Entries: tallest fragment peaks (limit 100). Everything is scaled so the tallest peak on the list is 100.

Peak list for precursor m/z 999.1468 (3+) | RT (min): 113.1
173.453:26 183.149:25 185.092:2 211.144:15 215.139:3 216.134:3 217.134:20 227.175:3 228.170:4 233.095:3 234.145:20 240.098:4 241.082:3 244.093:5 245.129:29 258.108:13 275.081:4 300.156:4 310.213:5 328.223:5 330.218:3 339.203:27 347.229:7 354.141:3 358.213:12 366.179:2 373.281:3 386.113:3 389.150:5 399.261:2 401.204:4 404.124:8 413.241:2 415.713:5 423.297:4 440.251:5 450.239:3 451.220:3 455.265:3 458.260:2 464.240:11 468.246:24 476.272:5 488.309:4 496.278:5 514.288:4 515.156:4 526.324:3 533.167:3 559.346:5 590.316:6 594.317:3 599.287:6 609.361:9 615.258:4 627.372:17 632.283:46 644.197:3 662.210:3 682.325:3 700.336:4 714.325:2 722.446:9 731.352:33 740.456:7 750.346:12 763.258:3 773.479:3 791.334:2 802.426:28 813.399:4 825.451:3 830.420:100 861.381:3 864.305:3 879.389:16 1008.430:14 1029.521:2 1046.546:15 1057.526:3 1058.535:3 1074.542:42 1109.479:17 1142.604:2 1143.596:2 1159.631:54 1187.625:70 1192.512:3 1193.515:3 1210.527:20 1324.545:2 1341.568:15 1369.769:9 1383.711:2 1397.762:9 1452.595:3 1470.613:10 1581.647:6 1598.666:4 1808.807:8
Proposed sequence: RMGATDVVPFLPIQEMTTEEC[Carbamidomethyl]NEISK [firm]
PTMs: carbamidomethylation on C21 | Precursor error: +1.6 ppm | Matched intensity: 81% | Backbone bonds with an ion: 18 of 25 | Taxon: Fusobacterium nucleatum | Observed mass: 2994.419 Da | Residues whose order the peaks leave open: R1-D6, P12-I13, S25-K26
Fragment assignments: 830.420 = b8; 1187.625 = b11; 1159.631 = a11; 632.283 = b6; 1074.542 = b10; 731.352 = b7; 245.129 = int(PF); 802.426 = a8; 339.203 = int(PIQ); 183.149 = int(LP-CO); 468.246 = int(PIQE); 234.145 = y2; 1210.527 = y10; 217.134 = int(PF-CO); 1109.479 = y9; 879.389 = y7; 1341.568 = y11; 1046.546 = a10; 211.144 = int(LP); 1008.430 = y8; 258.108 = int(QE); 358.213 = int(PFL); 750.346 = y6; 464.240 = b9++; 1470.613 = y12; 1369.769 = a13; 1397.762 = b13; 1808.807 = y15; 404.124 = int(EC[Carbamidomethyl]N); 347.229 = y3; 590.316 = y5; 599.287 = int(PIQEM); 1581.647 = y13-NH3; 415.713 = b8++; 476.272 = y4; 244.093 = int(NE); 389.150 = int(QEM); 240.098 = int(QE-H2O); 1598.666 = y13; 615.258 = b6-NH3; 813.399 = b8-NH3; 275.081 = int(C[Carbamidomethyl]N); 700.336 = int(PIQEMT); 533.167 = int(EEC[Carbamidomethyl]N); 594.317 = b11++; 216.134 = y2-H2O; 861.381 = y7-H2O; 1452.595 = y12-H2O; 1193.515 = y10-H2O M+1; 455.265 = int(PFLP); 386.113 = int(EC[Carbamidomethyl]N-H2O); 233.095 = int(MT); 1192.512 = y10-H2O; 1324.545 = y11-NH3; 458.260 = y4-H2O; 714.325 = b7-NH3; 366.179 = b7++

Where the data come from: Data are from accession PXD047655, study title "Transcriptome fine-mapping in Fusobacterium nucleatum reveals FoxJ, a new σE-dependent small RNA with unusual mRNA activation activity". The sample is from Fusobacterium nucleatum subsp. nucleatum ATCC 23726. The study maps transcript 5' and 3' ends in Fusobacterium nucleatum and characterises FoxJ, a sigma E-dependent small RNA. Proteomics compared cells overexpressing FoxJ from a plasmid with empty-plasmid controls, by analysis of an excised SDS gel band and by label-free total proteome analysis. The sample: strain: ATCC 23726; material: cells; genome: NZ_CP028109.1. The peptides come from proteins digested with trypsin. Spectra from Orbitrap Fusion, fragmentation method HCD.